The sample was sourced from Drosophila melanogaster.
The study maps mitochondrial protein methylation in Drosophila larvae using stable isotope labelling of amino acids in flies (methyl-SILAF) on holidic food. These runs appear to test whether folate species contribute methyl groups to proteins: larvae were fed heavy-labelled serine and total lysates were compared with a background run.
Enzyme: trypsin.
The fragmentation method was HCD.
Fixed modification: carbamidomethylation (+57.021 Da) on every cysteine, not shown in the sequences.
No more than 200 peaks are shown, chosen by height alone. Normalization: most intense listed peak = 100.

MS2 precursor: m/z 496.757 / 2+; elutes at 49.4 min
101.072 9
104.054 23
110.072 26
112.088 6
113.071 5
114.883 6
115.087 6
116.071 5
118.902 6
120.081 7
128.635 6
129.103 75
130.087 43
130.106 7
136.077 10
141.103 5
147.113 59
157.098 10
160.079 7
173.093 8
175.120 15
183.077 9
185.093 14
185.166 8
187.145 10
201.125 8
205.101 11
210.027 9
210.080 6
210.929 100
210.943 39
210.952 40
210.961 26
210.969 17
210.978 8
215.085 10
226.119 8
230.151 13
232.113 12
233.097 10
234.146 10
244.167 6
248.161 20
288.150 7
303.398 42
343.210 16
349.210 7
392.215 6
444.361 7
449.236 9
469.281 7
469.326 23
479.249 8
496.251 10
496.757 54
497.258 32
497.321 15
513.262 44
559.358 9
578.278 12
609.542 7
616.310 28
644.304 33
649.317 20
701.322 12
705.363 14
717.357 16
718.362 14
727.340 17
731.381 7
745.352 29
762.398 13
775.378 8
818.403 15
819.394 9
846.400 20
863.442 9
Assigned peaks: imm. Q 101.072; imm. M 104.054; imm. R-NH3 112.088; y(1)-H2O 129.103; y(1)-NH3 130.087; y(1)-H2O iso1 130.106; y(1) 147.113; y(2)-H2O 230.151; y(4)-NH3^2 232.113; y(2) 248.161; b(2) 288.150; y(3) 349.210; p^2 496.757; p^2 iso1 497.258; b(4) 513.262; a(5) 616.310; b(5) 644.304; y(6) 705.363; a(6) 717.357; a(6) iso1 718.362; b(6)-H2O 727.340; b(6) 745.352; a(7) 818.403; b(7) 846.400
Candidate peptides:
  RMPQMTTK: 0.98
Mods: none
Chemical formula: C40H73N13O12S2
Monoisotopic mass: 991.4943 Da
Explained intensity: 45%
Bond coverage: 5 of 7
Protein match: Mitochondrial import inner membrane translocase subunit TIM14 (Tim14, Q9VTJ8)
Residues: 25-32
Order taken from the database: R1-M2, P3-Q4
Likely interfering peptide: MTIAESSQK [z=2] - b(2) 233.097; y(4) 449.236; y(5) 578.278; y(6) 649.317; y(7) 762.398